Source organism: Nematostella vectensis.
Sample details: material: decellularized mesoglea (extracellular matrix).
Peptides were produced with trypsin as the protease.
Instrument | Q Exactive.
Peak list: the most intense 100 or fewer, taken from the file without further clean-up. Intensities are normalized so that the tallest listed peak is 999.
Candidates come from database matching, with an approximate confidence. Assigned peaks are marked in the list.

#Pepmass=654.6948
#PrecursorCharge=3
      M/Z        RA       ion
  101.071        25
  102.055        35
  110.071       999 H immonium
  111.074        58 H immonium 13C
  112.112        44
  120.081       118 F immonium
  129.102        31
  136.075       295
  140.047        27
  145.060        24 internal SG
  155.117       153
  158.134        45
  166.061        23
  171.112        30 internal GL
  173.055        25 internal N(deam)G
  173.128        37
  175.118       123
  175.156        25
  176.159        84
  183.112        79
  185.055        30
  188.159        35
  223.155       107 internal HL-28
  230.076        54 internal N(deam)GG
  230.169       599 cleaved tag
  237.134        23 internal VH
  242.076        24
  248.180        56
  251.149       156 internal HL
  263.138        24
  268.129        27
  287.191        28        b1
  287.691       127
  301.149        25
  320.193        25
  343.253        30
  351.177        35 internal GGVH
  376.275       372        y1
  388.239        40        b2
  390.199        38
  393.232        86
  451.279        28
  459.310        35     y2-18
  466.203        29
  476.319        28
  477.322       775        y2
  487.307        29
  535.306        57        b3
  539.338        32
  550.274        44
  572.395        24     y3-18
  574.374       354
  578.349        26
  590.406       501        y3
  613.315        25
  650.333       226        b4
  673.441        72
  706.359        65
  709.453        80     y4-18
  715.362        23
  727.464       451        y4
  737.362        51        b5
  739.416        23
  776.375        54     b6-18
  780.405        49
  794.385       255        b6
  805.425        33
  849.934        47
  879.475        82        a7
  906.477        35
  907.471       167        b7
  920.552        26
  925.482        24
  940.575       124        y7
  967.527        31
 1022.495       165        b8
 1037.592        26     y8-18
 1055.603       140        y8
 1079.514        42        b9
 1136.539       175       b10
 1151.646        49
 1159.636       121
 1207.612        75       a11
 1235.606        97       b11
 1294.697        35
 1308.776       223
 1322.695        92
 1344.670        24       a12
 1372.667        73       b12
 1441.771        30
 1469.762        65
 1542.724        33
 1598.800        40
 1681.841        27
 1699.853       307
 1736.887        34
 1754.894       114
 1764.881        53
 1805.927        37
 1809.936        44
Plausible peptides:
1. (tmt)-GTFDSGLN(deam)GGVHLTK(tmt), 0.99
PTMs: a TMT 6/10/11-plex tag on the N-terminus, deamidation on N8 and a TMT 6/10/11-plex tag on K15; Error: +0.1 ppm; Cleavages seen: 14 of 14; Organism: Nematostella vectensis; Neutral mass: 1961.063 Da; Order not fixed by the main ion series: none